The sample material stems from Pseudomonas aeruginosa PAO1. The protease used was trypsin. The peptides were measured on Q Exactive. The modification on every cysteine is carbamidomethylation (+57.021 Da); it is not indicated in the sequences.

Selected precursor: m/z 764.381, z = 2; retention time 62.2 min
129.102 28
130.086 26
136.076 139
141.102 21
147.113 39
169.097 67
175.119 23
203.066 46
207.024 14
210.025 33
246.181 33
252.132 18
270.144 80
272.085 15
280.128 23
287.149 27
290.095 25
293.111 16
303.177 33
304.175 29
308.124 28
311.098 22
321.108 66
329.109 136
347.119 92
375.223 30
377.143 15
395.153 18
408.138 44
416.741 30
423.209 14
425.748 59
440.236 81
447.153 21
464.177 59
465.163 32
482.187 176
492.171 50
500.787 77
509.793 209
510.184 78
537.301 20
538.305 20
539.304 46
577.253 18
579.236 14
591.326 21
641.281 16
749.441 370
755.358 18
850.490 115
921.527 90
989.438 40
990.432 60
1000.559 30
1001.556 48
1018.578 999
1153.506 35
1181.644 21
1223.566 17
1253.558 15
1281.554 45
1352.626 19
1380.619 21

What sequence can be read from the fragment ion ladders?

The precursor ion (m/z 764.381, charge 2+) has a neutral mass of 1526.747 Da.

Starting from water plus a proton (19.018), the y series reads from the C-terminus:
y1 175.119: +156.101 = R
y2 303.177: +128.058 = Q
y3 440.236: +137.059 = H
y4 539.304: +99.068 = V
y6 749.441: +210.137 = a gap that fits L/I + P (order open)
y7 850.490: +101.049 = T
y8 921.527: +71.037 = A
y9 1018.578: +97.051 = P
y10 1181.644: +163.066 = Y
Gap from the last y ion to MH+: 346.11 = a gap that fits C(+57.02) + W (order open)

b ions read from the N-terminal end; the starting point is a proton (1.007):
b2 203.066: +202.059 = a gap that fits A + M, or D + S (order open)
b3 290.095: +87.029 = S
b4 347.119: +57.024 = G
b5 510.184: +163.065 = Y

So far the sequence reads <202.059>SGYPAT<210.137>VHQR, with masses in place of the unread parts.

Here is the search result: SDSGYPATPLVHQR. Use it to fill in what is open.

202.059 = SD (calculated 202.059)
210.137 = PL (calculated 210.137)
The peptide's calculated mass is 1526.748 Da.

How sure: high
Ion assignments:
- Y immonium, 136.076
- internal PA-CO, 141.102
- internal PA, 169.097
- y_1, 175.119
- b_2, 203.066
- internal PAT-H2O, 252.132
- internal PAT, 270.144
- b_3-H2O, 272.085
- b_3, 290.095
- y_2, 303.177
- internal SGY, 308.124
- b_4-H2O, 329.109
- b_4, 347.119
- y_7-H2O++, 416.741
- y_3-NH3, 423.209
- y_7++, 425.748
- y_3, 440.236
- a_5, 482.187
- b_5-H2O, 492.171
- y_9-H2O++, 500.787
- y_9++, 509.793
- b_5, 510.184
- y_4, 539.304
- y_10++, 591.326
- y_6, 749.441
- y_7, 850.490
- y_8, 921.527
- y_9-H2O, 1000.559
- y_9-NH3, 1001.556
- y_9, 1018.578
- y_10, 1181.644